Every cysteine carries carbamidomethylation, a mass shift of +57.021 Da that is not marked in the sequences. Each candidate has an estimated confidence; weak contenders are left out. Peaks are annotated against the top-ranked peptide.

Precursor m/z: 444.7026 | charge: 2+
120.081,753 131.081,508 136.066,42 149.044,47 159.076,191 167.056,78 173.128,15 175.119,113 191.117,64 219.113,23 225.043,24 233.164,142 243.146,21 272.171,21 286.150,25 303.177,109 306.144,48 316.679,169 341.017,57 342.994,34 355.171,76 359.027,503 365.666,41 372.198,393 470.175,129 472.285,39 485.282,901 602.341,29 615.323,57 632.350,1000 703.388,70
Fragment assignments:
- 175.12: y1 +R
- 303.18: y2 +Q
- 470.18: y3 +S(ph)
- 365.67: y5++ +FL
- 159.08: b2 +SA
- 306.14: b3 +F
- 286.15: y2-NH3
- 372.20: y3-H3PO4
- 485.28: y4-H3PO4
- 243.15: y4-H3PO4++
- 632.35: y5-H3PO4
- 316.68: y5-H3PO4++
- 703.39: y6-H3PO4
- 131.08: a2
- 191.12: internal AF-CO
- 219.11: internal AF
- 120.08: F immonium
Proposed peptide: SAFLS(ph)QR (prob. 99%)
Monoisotopic mass: 887.3902 Da
Precursor error: +0.5 ppm
Matched intensity: 80%
Backbone bonds with an ion: 5 of 6
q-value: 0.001
Protein match: Nuclear pore complex protein Nup214 (NUP214, P35658)
Protein positions: 970-976
Species: Homo sapiens
Observed mass: 887.391 Da
Residues whose order the peaks leave open: S1-A2

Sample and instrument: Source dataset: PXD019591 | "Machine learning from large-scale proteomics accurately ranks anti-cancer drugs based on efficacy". The sample derives from Homo sapiens. Sample conditions: material: cancer cell line. Enzyme: trypsin. Instrument = Q Exactive Plus.